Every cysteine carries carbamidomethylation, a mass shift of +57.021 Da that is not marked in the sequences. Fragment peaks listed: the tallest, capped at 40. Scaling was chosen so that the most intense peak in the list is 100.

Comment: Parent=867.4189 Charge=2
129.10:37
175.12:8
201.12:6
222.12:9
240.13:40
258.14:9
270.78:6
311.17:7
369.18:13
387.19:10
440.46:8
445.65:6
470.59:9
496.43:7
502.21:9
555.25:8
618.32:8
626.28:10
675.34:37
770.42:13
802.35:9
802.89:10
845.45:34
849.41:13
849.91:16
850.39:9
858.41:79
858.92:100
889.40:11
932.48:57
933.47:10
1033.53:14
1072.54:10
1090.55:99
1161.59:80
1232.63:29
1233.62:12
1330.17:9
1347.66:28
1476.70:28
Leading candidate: EKEDAAGTSGLGELNSR [confident]
Molecular formula: C69H116N22O30; Mass error: +0.3 ppm; Residues the ladder does not order: G10-L11, E13-S16
Interpreted peaks:
175.12 y1+
618.32 y5+
675.34 y6+
845.45 y8+
932.48 y9+
1033.53 y10+
1090.55 y11+
1161.59 y12+
1232.63 y13+
1347.66 y14+
1476.70 y15+
802.89 y16++
258.14 b2+
387.19 b3+
502.21 b4+
802.35 b8+
889.40 b9+
770.42 y7-H2O+
1072.54 y11-H2O+
240.13 b2-H2O+
369.18 b3-H2O+
555.25 b5-H2O+
626.28 b6-H2O+
858.41 prec-H2O++
858.92 prec-NH3++

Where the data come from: Source organism: Homo sapiens. Fragmentation method: HCD.